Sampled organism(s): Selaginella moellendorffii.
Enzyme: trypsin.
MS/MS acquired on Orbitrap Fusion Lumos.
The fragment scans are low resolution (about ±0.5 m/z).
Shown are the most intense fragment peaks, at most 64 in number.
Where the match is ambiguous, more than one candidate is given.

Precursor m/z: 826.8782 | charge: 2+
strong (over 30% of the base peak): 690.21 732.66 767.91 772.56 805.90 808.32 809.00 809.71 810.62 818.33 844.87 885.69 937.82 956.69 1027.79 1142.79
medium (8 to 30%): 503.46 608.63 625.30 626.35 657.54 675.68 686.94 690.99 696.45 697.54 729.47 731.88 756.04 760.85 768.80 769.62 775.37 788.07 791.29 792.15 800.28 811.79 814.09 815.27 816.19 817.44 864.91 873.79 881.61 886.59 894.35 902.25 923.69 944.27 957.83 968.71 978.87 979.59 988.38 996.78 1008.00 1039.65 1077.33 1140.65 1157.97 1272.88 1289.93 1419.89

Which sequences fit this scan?
1. FDTFDAALDEFFSK, 99%

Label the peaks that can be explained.
- 885.69: y7
- 818.33: parent-H2O^2+
- 956.69: y8
- 1142.79: y10
- 1027.79: y9
- 772.56: y6
- 697.54: b6
- 626.35: b5
- 881.61: b8
- 886.59: y7 isotope
- 657.54: y5
- 1272.88: b11
- 1289.93: y11
- 957.83: y8 isotope
- 996.78: b9
- 1419.89: b12

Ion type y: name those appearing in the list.
y5, y6, y7, y8, y9, y10 and y11.